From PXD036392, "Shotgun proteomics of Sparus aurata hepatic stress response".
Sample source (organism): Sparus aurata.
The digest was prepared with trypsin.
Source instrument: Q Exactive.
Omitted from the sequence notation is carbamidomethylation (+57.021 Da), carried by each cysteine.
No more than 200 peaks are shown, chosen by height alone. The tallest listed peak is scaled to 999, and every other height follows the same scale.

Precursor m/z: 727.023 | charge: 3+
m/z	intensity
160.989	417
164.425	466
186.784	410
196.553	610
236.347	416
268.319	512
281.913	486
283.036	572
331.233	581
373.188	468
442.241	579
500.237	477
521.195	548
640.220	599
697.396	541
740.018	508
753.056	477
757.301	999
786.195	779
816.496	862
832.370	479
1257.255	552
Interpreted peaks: 331.233 -> y3; 816.496 -> y8; 757.301 -> b6; 640.220 -> b5-H2O; 373.188 -> AGPF internal
Best match: EHMMEVYETNVAGPFILAK
Estimated confidence: about even
Other candidates: none close
Measured neutral mass: 2178.047 Da